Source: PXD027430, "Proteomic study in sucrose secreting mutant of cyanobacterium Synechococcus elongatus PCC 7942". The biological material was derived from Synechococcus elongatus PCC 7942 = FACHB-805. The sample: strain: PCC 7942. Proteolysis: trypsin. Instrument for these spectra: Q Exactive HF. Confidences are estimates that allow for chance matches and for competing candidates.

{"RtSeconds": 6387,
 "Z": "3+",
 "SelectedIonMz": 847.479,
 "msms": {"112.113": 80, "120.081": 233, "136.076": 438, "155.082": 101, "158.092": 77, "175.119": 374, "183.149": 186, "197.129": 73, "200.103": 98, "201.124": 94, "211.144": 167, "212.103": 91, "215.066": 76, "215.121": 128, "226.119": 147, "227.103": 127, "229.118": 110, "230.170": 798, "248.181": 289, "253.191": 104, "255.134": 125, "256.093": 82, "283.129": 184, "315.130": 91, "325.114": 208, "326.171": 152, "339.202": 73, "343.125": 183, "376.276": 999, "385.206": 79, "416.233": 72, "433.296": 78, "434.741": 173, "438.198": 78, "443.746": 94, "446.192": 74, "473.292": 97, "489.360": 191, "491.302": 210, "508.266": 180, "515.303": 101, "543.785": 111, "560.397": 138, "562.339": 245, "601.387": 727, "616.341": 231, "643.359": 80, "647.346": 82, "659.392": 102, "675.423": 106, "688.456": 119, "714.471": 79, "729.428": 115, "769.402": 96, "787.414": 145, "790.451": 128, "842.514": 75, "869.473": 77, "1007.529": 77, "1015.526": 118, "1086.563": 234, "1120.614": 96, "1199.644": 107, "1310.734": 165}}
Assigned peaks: {"cleaved tag": 230.170, "internal QLP": 339.202, "y1": 376.276, "b2": 416.233, "b3": 515.303, "y3": 601.387, "b4": 643.359, "y4": 714.471, "b6-H2O": 769.402, "b6": 787.414, "b8": 1015.526, "b9": 1086.563, "y19^2+": 1120.614, "b10": 1199.644}
Ranking:
1. (+229.16)-ADVQGSVEAILGSLEQLPQK(+229.16), probability 0.99
Modified residues: a TMT 6/10/11-plex tag on the N-terminus and a TMT 6/10/11-plex tag on K20; Calculated mass: 2539.4263 Da; Bond coverage: 11 of 19; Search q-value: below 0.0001